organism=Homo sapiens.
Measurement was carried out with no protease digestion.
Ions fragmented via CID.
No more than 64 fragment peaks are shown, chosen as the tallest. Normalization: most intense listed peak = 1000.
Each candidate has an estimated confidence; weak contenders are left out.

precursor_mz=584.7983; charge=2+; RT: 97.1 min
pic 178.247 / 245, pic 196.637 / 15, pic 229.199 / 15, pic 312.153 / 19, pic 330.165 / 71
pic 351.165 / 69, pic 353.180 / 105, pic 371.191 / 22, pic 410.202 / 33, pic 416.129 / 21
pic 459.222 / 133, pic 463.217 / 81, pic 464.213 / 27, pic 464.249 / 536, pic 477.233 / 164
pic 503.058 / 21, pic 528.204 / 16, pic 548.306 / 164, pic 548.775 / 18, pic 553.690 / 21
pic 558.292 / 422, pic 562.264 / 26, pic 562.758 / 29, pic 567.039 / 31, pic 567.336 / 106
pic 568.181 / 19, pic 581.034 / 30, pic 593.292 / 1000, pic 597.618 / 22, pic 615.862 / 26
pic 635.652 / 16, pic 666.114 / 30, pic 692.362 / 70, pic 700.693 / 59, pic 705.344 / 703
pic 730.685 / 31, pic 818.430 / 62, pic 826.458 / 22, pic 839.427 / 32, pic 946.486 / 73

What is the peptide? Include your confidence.
SEIFVELQGF
Conf.: high

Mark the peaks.
312.15: b3-H2O, 330.17: b3, 351.17: y3, 353.18: internal-ELQ-H2O, 371.19: internal-ELQ, 459.22: b4-H2O, 464.25: y4, 477.23: b4, 558.29: b5-H2O, 593.29: y5, 692.36: y6, 705.34: b6, 818.43: b7, 839.43: y7, 946.49: b8

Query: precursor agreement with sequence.
Calculation gives m/z 584.7979, hence an error of +0.7 ppm.

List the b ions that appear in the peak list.
b3, b4, b6, b7 and b8.

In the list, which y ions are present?
y3, y4, y5, y6 and y7.